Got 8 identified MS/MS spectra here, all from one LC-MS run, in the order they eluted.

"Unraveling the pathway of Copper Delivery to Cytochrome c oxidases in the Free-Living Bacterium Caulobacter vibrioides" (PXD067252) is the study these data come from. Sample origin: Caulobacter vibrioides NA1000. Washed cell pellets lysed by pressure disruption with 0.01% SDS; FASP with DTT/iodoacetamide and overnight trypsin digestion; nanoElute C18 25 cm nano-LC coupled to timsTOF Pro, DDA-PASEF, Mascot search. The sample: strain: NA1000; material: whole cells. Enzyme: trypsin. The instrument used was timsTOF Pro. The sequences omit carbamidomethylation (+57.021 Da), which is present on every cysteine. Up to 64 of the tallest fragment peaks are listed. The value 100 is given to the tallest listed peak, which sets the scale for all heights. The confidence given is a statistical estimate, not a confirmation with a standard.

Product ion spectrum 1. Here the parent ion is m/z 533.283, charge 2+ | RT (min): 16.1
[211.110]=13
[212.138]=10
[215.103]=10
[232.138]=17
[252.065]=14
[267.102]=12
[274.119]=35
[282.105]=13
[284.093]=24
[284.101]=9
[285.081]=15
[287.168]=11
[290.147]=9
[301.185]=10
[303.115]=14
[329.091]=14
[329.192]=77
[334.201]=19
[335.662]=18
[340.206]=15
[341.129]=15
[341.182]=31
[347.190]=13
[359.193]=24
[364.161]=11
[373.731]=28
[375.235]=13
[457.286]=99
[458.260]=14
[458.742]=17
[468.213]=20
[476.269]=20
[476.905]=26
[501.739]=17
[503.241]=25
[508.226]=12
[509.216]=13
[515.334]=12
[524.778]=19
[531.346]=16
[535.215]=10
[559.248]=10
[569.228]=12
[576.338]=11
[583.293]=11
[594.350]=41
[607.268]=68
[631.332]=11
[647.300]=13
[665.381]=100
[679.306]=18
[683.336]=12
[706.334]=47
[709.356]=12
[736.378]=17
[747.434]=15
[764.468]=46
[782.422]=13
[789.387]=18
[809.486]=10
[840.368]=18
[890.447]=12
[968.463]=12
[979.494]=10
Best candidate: DWVAHKPGR
Probability correct: 99%
Alternative assignments: nothing close
Matched peaks:
232.138 → y2
274.119 → a2
284.101 → b2-H2O
329.192 → y3
457.286 → y4
524.778 → parent-NH3++
594.350 → y5
665.381 → y6
747.434 → y7-NH3
764.468 → y7
Looks chimeric with: TGTVVTTDDR, 2+, precursor 532.76. Ions: y2 290.147, b4 359.193, b5 458.260, y5 607.268, y6 706.334

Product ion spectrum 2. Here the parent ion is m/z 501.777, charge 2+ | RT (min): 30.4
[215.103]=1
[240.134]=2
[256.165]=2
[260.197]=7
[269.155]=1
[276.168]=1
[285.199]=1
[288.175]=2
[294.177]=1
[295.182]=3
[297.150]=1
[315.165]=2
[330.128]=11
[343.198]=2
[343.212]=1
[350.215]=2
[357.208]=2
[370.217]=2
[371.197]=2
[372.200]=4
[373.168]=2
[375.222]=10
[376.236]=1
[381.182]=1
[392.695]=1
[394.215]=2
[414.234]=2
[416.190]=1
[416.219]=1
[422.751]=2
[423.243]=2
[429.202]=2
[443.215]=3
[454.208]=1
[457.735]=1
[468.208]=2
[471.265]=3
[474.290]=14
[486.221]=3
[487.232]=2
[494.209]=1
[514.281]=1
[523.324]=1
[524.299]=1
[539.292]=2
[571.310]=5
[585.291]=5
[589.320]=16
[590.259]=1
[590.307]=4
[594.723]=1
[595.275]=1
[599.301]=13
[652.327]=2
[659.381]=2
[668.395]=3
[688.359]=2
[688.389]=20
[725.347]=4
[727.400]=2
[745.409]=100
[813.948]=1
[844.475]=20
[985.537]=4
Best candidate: GTVGVDVDLK
Probability correct: 99%
Alternative assignments: nothing close
Matched peaks:
215.103 → VD internal
240.134 → b3-H2O
256.165 → VGV internal
260.197 → y2
297.150 → b4-H2O
315.165 → b4
330.128 → DVD internal
357.208 → y3-H2O
375.222 → y3
414.234 → b5
443.215 → DVDL internal
474.290 → y4
571.310 → y5-H2O
589.320 → y5
688.389 → y6
725.347 → b8-H2O
727.400 → y7-H2O
745.409 → y7
844.475 → y8

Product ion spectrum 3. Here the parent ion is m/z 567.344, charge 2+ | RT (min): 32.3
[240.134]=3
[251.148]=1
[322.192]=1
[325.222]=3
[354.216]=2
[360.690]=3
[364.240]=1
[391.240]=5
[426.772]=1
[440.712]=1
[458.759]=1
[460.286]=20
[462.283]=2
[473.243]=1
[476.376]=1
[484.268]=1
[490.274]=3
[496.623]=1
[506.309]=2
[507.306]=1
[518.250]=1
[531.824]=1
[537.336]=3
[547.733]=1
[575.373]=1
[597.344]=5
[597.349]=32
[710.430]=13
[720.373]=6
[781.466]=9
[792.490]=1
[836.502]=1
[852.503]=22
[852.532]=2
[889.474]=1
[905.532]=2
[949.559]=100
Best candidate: ALPAALHLATR
Probability correct: 99%
Alternative assignments: nothing close
Matched peaks:
240.134 → PAA internal
251.148 → LH internal
391.240 → y7++
460.286 → y4
490.274 → PAALH internal
531.824 → y10++
537.336 → b6
597.349 → y5
710.430 → y6
781.466 → y7
852.503 → y8
949.559 → y9

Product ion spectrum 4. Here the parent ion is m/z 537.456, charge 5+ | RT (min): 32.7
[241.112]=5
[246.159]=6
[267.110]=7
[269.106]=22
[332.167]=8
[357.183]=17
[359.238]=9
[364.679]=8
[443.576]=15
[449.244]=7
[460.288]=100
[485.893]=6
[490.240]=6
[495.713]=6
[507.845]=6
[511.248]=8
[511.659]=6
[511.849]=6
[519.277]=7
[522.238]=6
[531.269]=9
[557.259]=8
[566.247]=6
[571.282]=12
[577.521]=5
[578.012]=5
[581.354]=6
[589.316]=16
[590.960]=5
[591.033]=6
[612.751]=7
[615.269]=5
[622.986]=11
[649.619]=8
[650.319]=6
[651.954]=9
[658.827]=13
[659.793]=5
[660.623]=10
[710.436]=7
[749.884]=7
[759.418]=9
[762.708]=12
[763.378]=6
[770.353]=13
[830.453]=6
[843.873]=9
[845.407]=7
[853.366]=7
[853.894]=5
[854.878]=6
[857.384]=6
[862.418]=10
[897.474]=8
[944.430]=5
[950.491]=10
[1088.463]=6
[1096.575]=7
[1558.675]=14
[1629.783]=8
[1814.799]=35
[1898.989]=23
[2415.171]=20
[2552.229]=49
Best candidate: MHEEEEIRGEDADREFHLTIAR
Probability correct: 90%
Alternative assignments: nothing close
Matched peaks:
241.112 → a2
246.159 → y2
269.106 → b2
359.238 → y3
443.576 → y11+++
460.288 → y4
511.248 → y21^5
710.436 → y6
762.708 → y19+++
1629.783 → y14
1898.989 → y16
2415.171 → y20
2552.229 → y21

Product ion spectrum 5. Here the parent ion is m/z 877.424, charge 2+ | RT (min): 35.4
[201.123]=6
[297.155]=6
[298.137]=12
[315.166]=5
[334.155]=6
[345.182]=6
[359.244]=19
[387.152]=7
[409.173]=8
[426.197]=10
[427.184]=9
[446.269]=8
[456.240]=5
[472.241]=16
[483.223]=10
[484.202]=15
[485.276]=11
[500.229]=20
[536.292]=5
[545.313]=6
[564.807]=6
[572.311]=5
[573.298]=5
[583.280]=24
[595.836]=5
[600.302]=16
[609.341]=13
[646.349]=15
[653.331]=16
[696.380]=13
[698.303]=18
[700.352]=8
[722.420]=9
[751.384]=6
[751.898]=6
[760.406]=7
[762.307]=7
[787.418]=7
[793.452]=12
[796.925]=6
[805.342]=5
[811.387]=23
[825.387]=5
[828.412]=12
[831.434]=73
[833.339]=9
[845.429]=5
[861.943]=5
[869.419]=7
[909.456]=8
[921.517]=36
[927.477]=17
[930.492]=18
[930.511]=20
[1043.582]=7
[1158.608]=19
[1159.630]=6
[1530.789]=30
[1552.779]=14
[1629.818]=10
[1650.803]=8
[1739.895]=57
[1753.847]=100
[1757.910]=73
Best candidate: IGEAEDM(+15.99)AGAAIYLASR
Probability correct: 90%
Alternative assignments: nothing close
Matched peaks:
446.269 → y4
472.241 → a5
500.229 → b5
609.341 → y5
698.303 → b7-CH4SO
722.420 → y6
762.307 → b7
793.452 → y7
805.342 → a8
833.339 → b8
845.429 → parent-CH4SO++
921.517 → y9
1753.847 → parent

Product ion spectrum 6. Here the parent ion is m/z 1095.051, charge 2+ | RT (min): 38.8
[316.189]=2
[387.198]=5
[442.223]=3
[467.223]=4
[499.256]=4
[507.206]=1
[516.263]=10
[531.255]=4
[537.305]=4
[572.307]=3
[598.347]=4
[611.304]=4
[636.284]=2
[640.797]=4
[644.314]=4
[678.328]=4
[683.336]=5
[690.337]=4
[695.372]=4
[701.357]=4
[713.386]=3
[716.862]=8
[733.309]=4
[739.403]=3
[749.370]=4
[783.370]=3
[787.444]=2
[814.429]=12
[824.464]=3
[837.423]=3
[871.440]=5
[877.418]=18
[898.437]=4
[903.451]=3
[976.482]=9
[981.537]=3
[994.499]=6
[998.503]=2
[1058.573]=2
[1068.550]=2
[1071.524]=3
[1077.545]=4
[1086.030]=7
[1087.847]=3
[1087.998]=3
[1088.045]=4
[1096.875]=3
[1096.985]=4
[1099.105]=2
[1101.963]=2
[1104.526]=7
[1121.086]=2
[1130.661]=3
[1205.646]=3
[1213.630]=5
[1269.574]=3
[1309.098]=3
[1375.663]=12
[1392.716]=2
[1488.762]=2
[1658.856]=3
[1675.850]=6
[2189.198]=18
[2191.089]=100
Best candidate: TTLEAQGLGDVQVQAFGSPDR
Probability correct: 99%
Alternative assignments: nothing close
Matched peaks:
316.189 → b3
387.198 → y3
516.263 → b5
531.255 → y5
644.314 → b6
678.328 → y6
683.336 → b7-H2O
701.357 → b7
749.370 → y7
814.429 → b8
837.423 → y16++
871.440 → b9
877.418 → y8
976.482 → y9
1086.030 → parent-H2O++
1104.526 → y10
1213.630 → b12
1375.663 → y13
1488.762 → y14
1658.856 → b16

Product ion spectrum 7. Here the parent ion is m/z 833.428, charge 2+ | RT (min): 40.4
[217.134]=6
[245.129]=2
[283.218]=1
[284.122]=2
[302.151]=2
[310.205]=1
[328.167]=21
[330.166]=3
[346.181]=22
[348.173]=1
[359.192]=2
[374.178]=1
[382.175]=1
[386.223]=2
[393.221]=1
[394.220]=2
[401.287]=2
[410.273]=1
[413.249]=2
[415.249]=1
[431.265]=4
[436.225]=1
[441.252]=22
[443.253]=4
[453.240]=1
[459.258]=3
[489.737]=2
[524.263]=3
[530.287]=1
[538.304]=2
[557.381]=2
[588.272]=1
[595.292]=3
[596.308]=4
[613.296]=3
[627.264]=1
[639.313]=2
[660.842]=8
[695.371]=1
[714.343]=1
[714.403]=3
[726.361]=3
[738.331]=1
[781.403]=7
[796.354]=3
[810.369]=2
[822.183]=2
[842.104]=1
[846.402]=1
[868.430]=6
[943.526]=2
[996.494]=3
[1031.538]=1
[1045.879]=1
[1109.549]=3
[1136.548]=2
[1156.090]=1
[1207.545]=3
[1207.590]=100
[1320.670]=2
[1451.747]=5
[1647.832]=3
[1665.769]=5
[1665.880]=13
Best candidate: MITIPNQSSVAMAFR
Probability correct: 99%
Alternative assignments: nothing close
Matched peaks:
217.134 → a2
245.129 → b2
302.151 → VAM internal
328.167 → b3-H2O
346.181 → b3
393.221 → y3
431.265 → a4
441.252 → b4-H2O
459.258 → b4
489.737 → y9-H2O++
524.263 → y4
538.304 → b5-H2O
595.292 → y5
613.296 → PNQSSV internal
660.842 → y12++
781.403 → y7
868.430 → y8
996.494 → y9
1207.590 → y11
1320.670 → y12

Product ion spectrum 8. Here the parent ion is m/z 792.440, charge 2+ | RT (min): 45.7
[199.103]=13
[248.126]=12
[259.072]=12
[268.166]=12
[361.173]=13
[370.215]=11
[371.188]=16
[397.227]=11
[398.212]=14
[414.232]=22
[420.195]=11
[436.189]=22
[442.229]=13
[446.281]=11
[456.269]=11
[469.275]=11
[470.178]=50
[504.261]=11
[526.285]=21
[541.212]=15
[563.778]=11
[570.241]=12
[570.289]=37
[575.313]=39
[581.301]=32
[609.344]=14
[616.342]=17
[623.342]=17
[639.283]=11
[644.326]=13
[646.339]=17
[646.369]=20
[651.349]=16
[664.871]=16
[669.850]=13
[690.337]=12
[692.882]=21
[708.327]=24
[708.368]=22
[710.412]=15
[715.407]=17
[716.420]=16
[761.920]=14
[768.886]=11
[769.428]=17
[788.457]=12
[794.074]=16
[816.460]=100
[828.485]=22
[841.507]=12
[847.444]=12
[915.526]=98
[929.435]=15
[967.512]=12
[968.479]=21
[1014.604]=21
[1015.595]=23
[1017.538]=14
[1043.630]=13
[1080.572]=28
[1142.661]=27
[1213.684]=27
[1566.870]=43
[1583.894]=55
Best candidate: AGIEAQVVGLAEAISR
Probability correct: 90%
Alternative assignments: nothing close
Matched peaks:
371.188 → b4
414.232 → a5
442.229 → b5
570.289 → b6
575.313 → y5
646.339 → y6
651.349 → b7-H2O
816.460 → y8
915.526 → y9
1014.604 → y10
1142.661 → y11
1213.684 → y12